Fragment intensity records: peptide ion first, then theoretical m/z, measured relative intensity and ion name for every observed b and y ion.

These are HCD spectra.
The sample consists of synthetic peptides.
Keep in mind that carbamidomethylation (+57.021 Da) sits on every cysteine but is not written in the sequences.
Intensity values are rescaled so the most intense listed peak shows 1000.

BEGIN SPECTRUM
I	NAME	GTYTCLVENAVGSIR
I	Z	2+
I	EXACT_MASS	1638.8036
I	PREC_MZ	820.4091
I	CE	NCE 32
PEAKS
	159.076 : 46 [b(2)+]
	175.119 : 155 [y(1)+]
	288.203 : 58 [y(2)+]
	322.140 : 57 [b(3)+]
	375.235 : 89 [y(3)+]
	423.187 : 130 [b(4)+]
	432.257 : 456 [y(4)+]
	531.325 : 224 [y(5)+]
	583.218 : 32 [b(5)+]
	602.362 : 207 [y(6)+]
	609.319 : 31 [y(11)++]
	659.843 : 7 [y(12)++]
	696.302 : 38 [b(6)+]
	716.405 : 436 [y(7)+]
	795.371 : 19 [b(7)+]
	845.448 : 1000 [y(8)+]
	924.413 : 5 [b(8)+]
	944.516 : 969 [y(9)+]
	1057.600 : 560 [y(10)+]
	1109.493 : 16 [b(10)+]
	1217.631 : 459 [y(11)+]
	1318.678 : 216 [y(12)+]
	1481.742 : 28 [y(13)+]
END SPECTRUM

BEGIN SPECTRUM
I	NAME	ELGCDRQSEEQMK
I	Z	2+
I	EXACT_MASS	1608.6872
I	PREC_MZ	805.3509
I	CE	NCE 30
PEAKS
	147.113 : 552 [y(1)+]
	278.153 : 1000 [y(2)+]
	406.212 : 173 [y(3)+]
	535.254 : 479 [y(4)+]
	602.749 : 150 [b(10)++]
	664.297 : 158 [y(5)+]
	666.778 : 271 [b(11)++]
	684.288 : 490 [y(11)++]
	740.830 : 576 [y(12)++]
	859.373 : 163 [b(7)+]
	1075.447 : 620 [b(9)+]
	1204.490 : 708 [b(10)+]
	1332.548 : 851 [b(11)+]
	1463.589 : 491 [b(12)+]
END SPECTRUM

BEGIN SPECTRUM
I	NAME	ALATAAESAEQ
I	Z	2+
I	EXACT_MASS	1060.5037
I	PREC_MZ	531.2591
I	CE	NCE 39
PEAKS
	147.076 : 1000 [y(1)+]
	185.128 : 440 [b(2)+]
	256.166 : 144 [b(3)+]
	276.119 : 64 [y(2)+]
	347.156 : 14 [y(3)+]
	357.213 : 72 [b(4)+]
	428.250 : 60 [b(5)+]
	434.188 : 25 [y(4)+]
	499.287 : 38 [b(6)+]
	628.330 : 17 [b(7)+]
END SPECTRUM

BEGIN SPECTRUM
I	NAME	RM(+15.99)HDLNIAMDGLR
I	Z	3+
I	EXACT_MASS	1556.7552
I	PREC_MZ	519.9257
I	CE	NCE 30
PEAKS
	175.119 : 119 [y(1)+]
	278.618 : 289 [b(4)++]
	335.160 : 157 [b(5)++]
	345.224 : 220 [y(3)+]
	392.182 : 1000 [b(6)++]
	448.724 : 197 [b(7)++]
	460.251 : 187 [y(4)+]
	484.243 : 64 [b(8)++]
	556.230 : 134 [b(4)+]
	591.292 : 502 [y(5)+]
	662.329 : 716 [y(6)+]
	669.314 : 144 [b(5)+]
	775.413 : 167 [y(7)+]
	783.357 : 245 [b(6)+]
	889.456 : 137 [y(8)+]
	1002.540 : 27 [y(9)+]
END SPECTRUM

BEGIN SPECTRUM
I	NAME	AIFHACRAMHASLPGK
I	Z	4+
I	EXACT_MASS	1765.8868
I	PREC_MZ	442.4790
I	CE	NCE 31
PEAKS
	147.113 : 338 [y(1)+]
	151.097 : 24 [y(3)++]
	185.128 : 148 [b(2)+]
	204.134 : 251 [y(2)+]
	301.187 : 1000 [y(3)+]
	355.203 : 38 [y(7)++]
	399.192 : 36 [b(10)+++]
	414.271 : 111 [y(4)+]
	433.553 : 105 [y(12)+++]
	464.235 : 106 [b(8)++]
	479.240 : 611 [y(13)+++]
	501.303 : 114 [y(5)+]
	528.263 : 486 [y(14)+++]
	529.755 : 106 [b(9)++]
	540.293 : 85 [b(5)+]
	572.340 : 116 [y(6)+]
	598.284 : 140 [b(10)++]
	614.308 : 131 [y(11)++]
	633.803 : 126 [b(11)++]
	649.826 : 452 [y(12)++]
	677.319 : 85 [b(12)++]
	709.399 : 31 [y(7)+]
	718.356 : 47 [y(13)++]
	1058.502 : 42 [b(9)+]
END SPECTRUM

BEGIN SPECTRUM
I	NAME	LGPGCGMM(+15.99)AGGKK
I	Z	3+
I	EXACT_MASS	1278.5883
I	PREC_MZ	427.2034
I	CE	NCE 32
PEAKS
	147.113 : 382 [y(1)+]
	171.113 : 439 [b(2)+]
	195.129 : 34 [y(4)++]
	230.648 : 47 [y(5)++]
	275.208 : 113 [y(2)+]
	304.165 : 137 [y(6)++]
	332.229 : 116 [y(3)+]
	389.251 : 652 [y(4)+]
	398.196 : 154 [y(8)++]
	460.288 : 1000 [y(5)+]
	478.212 : 251 [y(9)++]
	506.722 : 425 [y(10)++]
	542.239 : 198 [b(6)+]
	555.249 : 881 [y(11)++]
	583.759 : 649 [y(12)++]
	607.323 : 388 [y(6)+]
	673.280 : 145 [b(7)+]
	738.364 : 122 [y(7)+]
	795.385 : 391 [y(8)+]
	955.416 : 121 [y(9)+]
	1012.437 : 418 [y(10)+]
END SPECTRUM

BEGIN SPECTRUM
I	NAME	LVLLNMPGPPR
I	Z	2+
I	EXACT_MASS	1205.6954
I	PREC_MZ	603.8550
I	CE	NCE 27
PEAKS
	175.119 : 18 [y(1)+]
	213.160 : 554 [b(2)+]
	262.153 : 15 [y(5)++]
	272.172 : 13 [y(2)+]
	326.244 : 393 [b(3)+]
	327.673 : 5 [y(6)++]
	369.224 : 58 [y(3)+]
	384.695 : 8 [y(7)++]
	426.246 : 52 [y(4)+]
	439.328 : 55 [b(4)+]
	441.237 : 18 [y(8)++]
	497.779 : 130 [y(9)++]
	523.299 : 1000 [y(5)+]
	547.313 : 25 [y(10)++]
	553.371 : 41 [b(5)+]
	654.339 : 230 [y(6)+]
	684.411 : 80 [b(6)+]
	768.382 : 764 [y(7)+]
	781.464 : 4 [b(7)+]
	838.486 : 4 [b(8)+]
	881.466 : 475 [y(8)+]
	994.550 : 667 [y(9)+]
	1093.619 : 23 [y(10)+]
END SPECTRUM

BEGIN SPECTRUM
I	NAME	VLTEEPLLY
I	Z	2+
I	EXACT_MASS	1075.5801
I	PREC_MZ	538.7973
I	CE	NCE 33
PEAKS
	182.081 : 1000 [y(1)+]
	213.160 : 80 [b(2)+]
	295.165 : 210 [y(2)+]
	505.302 : 78 [y(4)+]
	572.293 : 179 [b(5)+]
	669.345 : 201 [b(6)+]
	782.429 : 210 [b(7)+]
	895.513 : 43 [b(8)+]
END SPECTRUM

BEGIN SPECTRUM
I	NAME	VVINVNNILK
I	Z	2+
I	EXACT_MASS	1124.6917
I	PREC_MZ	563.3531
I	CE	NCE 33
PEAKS
	147.113 : 89 [y(1)+]
	199.144 : 582 [b(2)+]
	260.197 : 98 [y(2)+]
	312.228 : 33 [b(3)+]
	373.281 : 38 [y(3)+]
	407.743 : 9 [y(7)++]
	426.271 : 34 [b(4)+]
	464.285 : 35 [y(8)++]
	487.324 : 63 [y(4)+]
	525.340 : 11 [b(5)+]
	601.367 : 252 [y(5)+]
	700.435 : 286 [y(6)+]
	753.425 : 19 [b(7)+]
	814.478 : 804 [y(7)+]
	866.509 : 10 [b(8)+]
	927.562 : 1000 [y(8)+]
	1026.631 : 89 [y(9)+]
END SPECTRUM

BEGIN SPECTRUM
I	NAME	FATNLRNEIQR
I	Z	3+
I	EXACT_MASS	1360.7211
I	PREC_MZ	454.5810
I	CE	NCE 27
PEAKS
	175.119 : 23 [y(1)+]
	219.113 : 89 [b(2)+]
	303.178 : 12 [y(2)+]
	320.160 : 8 [b(3)+]
	408.228 : 20 [y(6)++]
	409.219 : 3 [b(7)++]
	416.262 : 16 [y(3)+]
	464.770 : 42 [y(7)++]
	521.791 : 108 [y(8)++]
	545.304 : 4 [y(4)+]
	572.315 : 1000 [y(9)++]
	607.834 : 687 [y(10)++]
	659.347 : 14 [y(5)+]
END SPECTRUM

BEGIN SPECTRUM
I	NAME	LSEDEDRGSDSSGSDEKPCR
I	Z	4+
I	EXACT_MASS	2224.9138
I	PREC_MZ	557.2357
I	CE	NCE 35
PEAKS
	175.119 : 27 [y(1)+]
	201.123 : 91 [b(2)+]
	216.605 : 10 [y(3)++]
	280.652 : 33 [y(4)++]
	335.150 : 11 [y(2)+]
	345.174 : 77 [y(5)++]
	402.687 : 30 [y(6)++]
	432.202 : 383 [y(3)+]
	446.203 : 46 [y(7)++]
	474.714 : 57 [y(8)++]
	513.227 : 33 [y(14)+++]
	518.230 : 43 [y(9)++]
	551.569 : 53 [y(15)+++]
	560.297 : 82 [y(4)+]
	561.746 : 92 [y(10)++]
	594.583 : 71 [y(16)+++]
	619.259 : 14 [y(11)++]
	632.926 : 170 [y(17)+++]
	662.775 : 12 [y(12)++]
	675.940 : 425 [y(18)+++]
	689.340 : 69 [y(5)+]
	691.286 : 20 [y(13)++]
	704.951 : 1000 [y(19)+++]
	769.337 : 24 [y(14)++]
	804.367 : 63 [y(6)+]
	826.850 : 12 [y(15)++]
	891.371 : 54 [y(16)++]
	891.399 : 54 [y(7)+]
	948.420 : 51 [y(8)+]
	948.885 : 54 [y(17)++]
	1035.452 : 13 [y(9)+]
END SPECTRUM

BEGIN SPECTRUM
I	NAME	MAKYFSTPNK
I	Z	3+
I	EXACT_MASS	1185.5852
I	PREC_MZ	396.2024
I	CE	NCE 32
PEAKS
	147.113 : 215 [y(1)+]
	179.608 : 76 [y(3)++]
	203.085 : 45 [b(2)+]
	261.156 : 310 [y(2)+]
	321.159 : 17 [b(5)++]
	358.208 : 1000 [y(3)+]
	459.256 : 147 [y(4)+]
	492.761 : 52 [y(8)++]
	494.243 : 115 [b(4)+]
	528.280 : 35 [y(9)++]
	546.288 : 158 [y(5)+]
	641.312 : 31 [b(5)+]
	693.357 : 160 [y(6)+]
	728.344 : 27 [b(6)+]
	856.420 : 273 [y(7)+]
END SPECTRUM